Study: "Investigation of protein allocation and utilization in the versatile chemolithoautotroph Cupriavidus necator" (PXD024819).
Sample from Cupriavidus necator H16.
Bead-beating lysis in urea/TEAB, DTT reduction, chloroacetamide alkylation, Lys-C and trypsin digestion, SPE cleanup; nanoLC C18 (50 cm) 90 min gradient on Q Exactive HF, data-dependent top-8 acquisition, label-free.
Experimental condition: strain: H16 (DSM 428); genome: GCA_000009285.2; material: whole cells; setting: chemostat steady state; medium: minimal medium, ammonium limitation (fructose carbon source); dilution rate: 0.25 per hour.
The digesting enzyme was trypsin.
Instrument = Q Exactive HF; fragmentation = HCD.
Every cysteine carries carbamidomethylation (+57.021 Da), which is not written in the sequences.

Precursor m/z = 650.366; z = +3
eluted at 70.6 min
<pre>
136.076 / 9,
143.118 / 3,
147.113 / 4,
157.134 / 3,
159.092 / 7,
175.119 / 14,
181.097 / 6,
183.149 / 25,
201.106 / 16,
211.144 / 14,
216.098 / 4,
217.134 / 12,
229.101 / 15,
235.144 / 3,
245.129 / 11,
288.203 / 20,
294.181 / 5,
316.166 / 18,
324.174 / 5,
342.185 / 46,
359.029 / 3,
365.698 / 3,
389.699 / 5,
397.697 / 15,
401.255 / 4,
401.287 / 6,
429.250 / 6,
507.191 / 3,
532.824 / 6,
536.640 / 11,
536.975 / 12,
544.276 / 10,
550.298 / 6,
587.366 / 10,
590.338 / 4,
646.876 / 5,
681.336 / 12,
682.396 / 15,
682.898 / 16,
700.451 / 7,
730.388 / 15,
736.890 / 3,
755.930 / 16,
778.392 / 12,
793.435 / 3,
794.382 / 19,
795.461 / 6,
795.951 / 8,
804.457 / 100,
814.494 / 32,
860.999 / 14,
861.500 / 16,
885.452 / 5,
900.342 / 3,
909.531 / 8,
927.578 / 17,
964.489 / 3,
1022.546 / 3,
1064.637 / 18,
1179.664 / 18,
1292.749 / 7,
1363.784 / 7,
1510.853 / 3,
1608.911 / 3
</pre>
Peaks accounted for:
Imm-W	159.092
y1	175.119
internal-PL-CO	183.149
a2	201.106
internal-PL	211.144
internal-PF-CO	217.134
b2	229.101
internal-PF	245.129
y2	288.203
internal-PFA	316.166
b3-H2O	324.174
b3	342.185
y3	401.287
internal-LPFA	429.250
y8^2+	532.824
y13^3+	536.640
y13^3+ isotope	536.975
internal-PFALD	544.276
y4	587.366
y9^2+	590.338
y10^2+	646.876
internal-PFALDH	681.336
y11^2+	682.396
y11^2+ isotope	682.898
y5	700.451
y12^2+	755.930
y13-NH3^2+	795.951
y13^2+	804.457
y6	814.494
y14^2+	860.999
y14^2+ isotope	861.500
b8	885.452
y15^2+	909.531
y7	927.578
y8	1064.637
y9	1179.664
y10	1292.749
y11	1363.784
y12	1510.853
Assignment: MPLPFALDHINLWLLR (very strong, 99%)
Matched intensity: 80% | Bonds covered: 15 of 15 | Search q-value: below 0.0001 | Protein's organism: Cupriavidus necator | Order not shown by the fragments: none